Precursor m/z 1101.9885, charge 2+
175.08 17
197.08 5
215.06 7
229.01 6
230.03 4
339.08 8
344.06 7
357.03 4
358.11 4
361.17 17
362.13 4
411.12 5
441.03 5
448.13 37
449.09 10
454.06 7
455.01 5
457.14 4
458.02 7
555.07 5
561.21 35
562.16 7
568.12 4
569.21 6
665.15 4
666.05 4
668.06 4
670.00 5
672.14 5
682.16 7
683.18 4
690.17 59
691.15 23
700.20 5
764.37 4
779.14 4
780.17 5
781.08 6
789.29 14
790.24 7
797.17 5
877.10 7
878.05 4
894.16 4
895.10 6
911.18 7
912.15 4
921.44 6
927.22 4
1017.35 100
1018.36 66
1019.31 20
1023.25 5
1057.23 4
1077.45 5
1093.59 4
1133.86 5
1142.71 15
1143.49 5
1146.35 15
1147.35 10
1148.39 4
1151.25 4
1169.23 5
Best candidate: ELNDNNNDQEPMVELSWR, almost certain
Modifications: none
Precursor error: -1.0 ppm
Share of listed intensity explained: 72%
Cleavages seen: 10 of 17
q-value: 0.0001
From protein: Smrter, isoform G (Smr, M9PGZ8)
Position in protein: 780-797
Species: Drosophila melanogaster
Precursor neutral mass: 2201.962 Da
Residues whose order the peaks leave open: E1-N3, D4-N6, N7-Q9, P11-M12
What each peak is: 175.08 [y1] | 361.17 [y2] | 448.13 [y3] | 561.21 [y4] | 690.17 [y5] | 789.29 [y6] | 1017.35 [y8] | 1146.35 [y9] | 357.03 [b3] | 700.20 [b6] | 1057.23 [b9] | 344.06 [y2-17] | 339.08 [b3-18] | 454.06 [b4-18] | 568.12 [b5-18] | 569.21 [b5-17] | 682.16 [b6-18] | 797.17 [b7-17] | 911.18 [b8-18] | 1169.23 [b10-17] | 215.06 [a2] | 362.13 [y2 13C] | 449.09 [y3 13C] | 562.16 [y4 13C] | 691.15 [y5 13C] | 790.24 [y6 13C] | 1018.36 [y8 13C] | 1147.35 [y9 13C]

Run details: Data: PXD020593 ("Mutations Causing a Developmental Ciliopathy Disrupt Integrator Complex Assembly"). Species in the dataset: Drosophila melanogaster and Homo sapiens. Enzyme: trypsin. Mass spectrometer used: Orbitrap Fusion. MS2 resolution: low (0.5 m/z tolerance).